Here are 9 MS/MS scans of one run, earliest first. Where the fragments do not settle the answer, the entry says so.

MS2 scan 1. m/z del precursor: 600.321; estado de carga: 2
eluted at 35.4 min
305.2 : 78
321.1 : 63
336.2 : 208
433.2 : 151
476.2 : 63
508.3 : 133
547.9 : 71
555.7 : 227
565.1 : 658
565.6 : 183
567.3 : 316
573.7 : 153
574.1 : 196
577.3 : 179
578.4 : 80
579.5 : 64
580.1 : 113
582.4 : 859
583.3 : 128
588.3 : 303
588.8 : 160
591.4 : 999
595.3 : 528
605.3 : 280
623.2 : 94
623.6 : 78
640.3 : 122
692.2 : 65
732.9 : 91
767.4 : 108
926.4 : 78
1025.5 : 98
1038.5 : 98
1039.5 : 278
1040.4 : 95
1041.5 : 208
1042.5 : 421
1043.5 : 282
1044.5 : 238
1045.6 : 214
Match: [+304.2071]-QGDGTYVR
P(correct): 65%
Peak identities:
b1 433.2
a3 or y5-H2O 577.3
b3-NH3 588.3
precursor-H2O(2+) 591.4
y5 595.3
b3 605.3
y6-H2O 692.2
y7 767.4
b6 926.4
b7 1025.5

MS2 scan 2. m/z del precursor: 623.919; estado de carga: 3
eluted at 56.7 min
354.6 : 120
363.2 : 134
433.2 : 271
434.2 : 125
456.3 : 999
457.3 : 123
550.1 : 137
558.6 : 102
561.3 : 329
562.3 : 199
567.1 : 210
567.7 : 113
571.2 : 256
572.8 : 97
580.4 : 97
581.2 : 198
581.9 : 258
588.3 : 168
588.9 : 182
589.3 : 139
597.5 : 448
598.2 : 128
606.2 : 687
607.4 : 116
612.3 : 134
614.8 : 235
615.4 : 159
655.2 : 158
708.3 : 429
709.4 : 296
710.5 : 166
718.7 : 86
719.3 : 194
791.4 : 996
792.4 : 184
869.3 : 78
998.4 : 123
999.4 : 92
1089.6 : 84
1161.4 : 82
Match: not identified

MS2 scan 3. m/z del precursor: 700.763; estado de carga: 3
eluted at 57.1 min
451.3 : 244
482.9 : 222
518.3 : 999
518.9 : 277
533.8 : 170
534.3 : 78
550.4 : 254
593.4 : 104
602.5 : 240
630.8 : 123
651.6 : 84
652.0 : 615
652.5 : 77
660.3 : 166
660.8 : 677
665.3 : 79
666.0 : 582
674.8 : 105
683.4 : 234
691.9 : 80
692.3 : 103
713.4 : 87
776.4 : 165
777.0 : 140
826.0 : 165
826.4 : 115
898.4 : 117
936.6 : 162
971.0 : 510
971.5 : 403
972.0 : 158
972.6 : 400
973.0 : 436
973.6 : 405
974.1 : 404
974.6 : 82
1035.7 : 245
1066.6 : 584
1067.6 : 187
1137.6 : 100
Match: [+304.2071]-FGVSRTVIRESLK[+304.2071]
P(correct): 30%
Peak identities:
y1 451.3
y3 651.6
b9-H2O(2+) 652.0
b9(2+) 660.8
b12(2+) 826.0
y5 936.6

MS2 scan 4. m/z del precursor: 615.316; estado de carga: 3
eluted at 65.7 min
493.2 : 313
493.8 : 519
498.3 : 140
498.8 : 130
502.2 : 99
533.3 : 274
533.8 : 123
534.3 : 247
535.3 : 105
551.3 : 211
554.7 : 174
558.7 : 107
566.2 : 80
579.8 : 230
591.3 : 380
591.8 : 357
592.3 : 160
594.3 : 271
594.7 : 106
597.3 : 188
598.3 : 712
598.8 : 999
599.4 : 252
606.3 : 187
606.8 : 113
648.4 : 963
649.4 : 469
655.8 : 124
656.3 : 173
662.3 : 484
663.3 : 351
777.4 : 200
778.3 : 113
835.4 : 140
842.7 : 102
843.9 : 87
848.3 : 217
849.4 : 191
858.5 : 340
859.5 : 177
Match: unassigned

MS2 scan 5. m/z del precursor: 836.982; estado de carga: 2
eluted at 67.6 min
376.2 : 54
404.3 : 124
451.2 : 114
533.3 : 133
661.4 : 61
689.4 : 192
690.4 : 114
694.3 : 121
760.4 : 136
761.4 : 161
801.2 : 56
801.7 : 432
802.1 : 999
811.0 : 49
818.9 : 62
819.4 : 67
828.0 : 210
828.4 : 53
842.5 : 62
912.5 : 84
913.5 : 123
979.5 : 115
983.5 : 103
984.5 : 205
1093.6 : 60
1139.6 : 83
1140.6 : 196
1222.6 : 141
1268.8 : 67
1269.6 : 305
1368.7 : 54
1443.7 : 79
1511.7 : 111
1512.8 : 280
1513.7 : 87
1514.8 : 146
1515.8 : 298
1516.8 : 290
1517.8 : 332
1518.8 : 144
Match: [+304.2071]-VEGVAAFNEK[+304.2071] at M+1
P(correct): 80%
Peak identities:
a1 376.2
b1 404.3
y1 451.2
b2 533.3
a4 661.4
b4 689.4
b4 M+1 690.4
y3 694.3
b5 760.4
precursor-NH3(2+) 828.4
y5 912.5
y6 983.5
y8 1139.6
y9 1268.8

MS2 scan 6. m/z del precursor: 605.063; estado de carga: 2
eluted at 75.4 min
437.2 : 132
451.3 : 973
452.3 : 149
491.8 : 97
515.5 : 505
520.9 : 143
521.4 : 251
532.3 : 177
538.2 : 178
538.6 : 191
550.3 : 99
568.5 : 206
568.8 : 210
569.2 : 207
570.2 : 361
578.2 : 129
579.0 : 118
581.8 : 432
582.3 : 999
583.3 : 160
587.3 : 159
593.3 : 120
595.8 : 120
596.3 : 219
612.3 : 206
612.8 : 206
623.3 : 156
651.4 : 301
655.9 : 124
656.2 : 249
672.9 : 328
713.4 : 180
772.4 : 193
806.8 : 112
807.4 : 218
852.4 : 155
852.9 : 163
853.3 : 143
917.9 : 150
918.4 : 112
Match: no confident match

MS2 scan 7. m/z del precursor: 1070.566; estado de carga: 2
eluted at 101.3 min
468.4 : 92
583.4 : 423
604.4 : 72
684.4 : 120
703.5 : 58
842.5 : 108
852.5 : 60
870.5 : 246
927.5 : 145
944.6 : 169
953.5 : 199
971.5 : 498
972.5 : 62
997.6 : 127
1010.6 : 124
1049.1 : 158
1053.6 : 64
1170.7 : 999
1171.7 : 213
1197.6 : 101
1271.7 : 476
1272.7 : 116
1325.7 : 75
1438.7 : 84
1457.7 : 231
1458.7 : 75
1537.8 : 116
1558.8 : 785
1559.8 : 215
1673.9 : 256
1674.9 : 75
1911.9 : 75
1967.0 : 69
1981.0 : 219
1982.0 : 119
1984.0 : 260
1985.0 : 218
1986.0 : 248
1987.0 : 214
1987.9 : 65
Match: unknown

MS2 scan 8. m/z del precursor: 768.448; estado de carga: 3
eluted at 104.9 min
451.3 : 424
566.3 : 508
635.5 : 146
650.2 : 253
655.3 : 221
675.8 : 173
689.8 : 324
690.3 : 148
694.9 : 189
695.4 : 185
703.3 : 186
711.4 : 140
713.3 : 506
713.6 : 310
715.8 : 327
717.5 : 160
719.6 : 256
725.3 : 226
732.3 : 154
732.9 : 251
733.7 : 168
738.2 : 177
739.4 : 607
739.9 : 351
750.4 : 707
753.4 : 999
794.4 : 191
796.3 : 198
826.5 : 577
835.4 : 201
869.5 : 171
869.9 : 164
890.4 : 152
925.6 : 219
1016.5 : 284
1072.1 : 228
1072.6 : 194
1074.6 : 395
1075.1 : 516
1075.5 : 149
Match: [+304.2071]-LAERMGAHGALGLRDK[+304.2071]
P(correct): 45%
Peak identities:
y1 451.3
y2 566.3
b10(2+) 650.2
y4 835.4
b14(2+) 869.5
b7-NH3 1016.5

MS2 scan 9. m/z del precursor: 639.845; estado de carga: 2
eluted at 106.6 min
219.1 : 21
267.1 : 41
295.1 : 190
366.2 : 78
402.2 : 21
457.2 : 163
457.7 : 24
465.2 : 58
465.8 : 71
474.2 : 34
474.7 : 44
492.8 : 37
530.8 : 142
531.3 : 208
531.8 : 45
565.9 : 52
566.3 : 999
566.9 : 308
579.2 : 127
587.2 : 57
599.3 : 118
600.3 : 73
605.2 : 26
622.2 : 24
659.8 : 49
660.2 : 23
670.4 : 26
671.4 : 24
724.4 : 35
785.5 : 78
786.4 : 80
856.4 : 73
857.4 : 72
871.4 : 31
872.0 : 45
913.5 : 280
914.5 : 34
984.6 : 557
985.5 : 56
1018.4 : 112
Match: not identified

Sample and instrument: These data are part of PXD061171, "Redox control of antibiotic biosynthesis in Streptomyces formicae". The sample comes from Streptomyces formicae. The study examines how the formicamycin biosynthetic gene cluster in Streptomyces formicae is regulated by its pathway-specific regulators, including the redox-sensitive MarR-family repressor ForJ. Whole-cell proteomics compared wild type with a forJ deletion mutant grown on solid medium, using TMT16plex multiplexing with high-pH reversed-phase fractionation. Conditions of this sample: material: whole-cell biomass; medium: SFM agar; time: 5 days growth. Enzyme used for proteolysis: trypsin. The peptide ions were fragmented by CID; the mass spectrometer was Orbitrap Eclipse. MS2 resolution: low (0.5 m/z tolerance).